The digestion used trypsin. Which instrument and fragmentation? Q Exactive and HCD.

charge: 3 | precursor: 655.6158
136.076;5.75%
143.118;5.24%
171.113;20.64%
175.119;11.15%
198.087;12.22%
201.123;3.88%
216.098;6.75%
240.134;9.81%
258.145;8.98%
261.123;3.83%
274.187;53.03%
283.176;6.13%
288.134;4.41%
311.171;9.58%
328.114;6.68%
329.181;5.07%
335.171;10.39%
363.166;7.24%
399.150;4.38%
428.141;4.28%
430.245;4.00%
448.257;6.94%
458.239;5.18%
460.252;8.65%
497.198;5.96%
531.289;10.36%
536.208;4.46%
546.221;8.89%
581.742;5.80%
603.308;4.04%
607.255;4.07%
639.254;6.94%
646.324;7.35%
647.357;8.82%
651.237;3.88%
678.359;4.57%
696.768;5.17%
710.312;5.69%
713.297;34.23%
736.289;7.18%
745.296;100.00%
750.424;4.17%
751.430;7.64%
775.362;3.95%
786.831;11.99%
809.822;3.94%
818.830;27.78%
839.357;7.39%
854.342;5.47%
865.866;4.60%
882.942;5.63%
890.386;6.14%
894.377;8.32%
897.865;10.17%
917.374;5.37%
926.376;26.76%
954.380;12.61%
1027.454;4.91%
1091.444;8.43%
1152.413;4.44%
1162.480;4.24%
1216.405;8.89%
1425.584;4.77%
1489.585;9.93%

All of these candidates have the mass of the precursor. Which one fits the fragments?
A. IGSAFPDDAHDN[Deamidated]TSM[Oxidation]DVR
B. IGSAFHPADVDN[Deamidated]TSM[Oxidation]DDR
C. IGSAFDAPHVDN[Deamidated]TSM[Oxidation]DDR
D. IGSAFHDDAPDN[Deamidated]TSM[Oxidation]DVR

The answer is A.

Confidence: very likely
Fragment annotation: 143.118: a2, 171.113: b2, 175.119: y1, 198.087: internal GSA-H2O, 216.098: internal GSA, 240.134: b3-H2O, 258.145: b3, 274.187: y2, 311.171: b4-H2O, 328.114: internal PDD, 329.181: b4, 363.166: internal GSAF, 399.150: internal PDDA, 458.239: b5-H2O, 536.208: internal PDDAH, 546.221: y9++, 581.742: y10++, 607.255: y11-CH4SO++, 639.254: y11++, 651.237: internal PDDAHD, 696.768: y12++, 713.297: y13-CH4SO++, 736.289: y13-H2O++, 745.296: y13++, 775.362: y7-CH4SO, 786.831: y14-CH4SO++, 809.822: y14-H2O++, 818.830: y14++, 839.357: y7, 854.342: y15++, 865.866: y16-CH4SO++, 890.386: y8-CH4SO, 894.377: y17-CH4SO++, 897.865: y16++, 917.374: y17-H2O++, 926.376: y17++, 954.380: y8, 1027.454: y9-CH4SO, 1091.444: y9, 1162.480: y10, 1425.584: y13-CH4SO, 1489.585: y13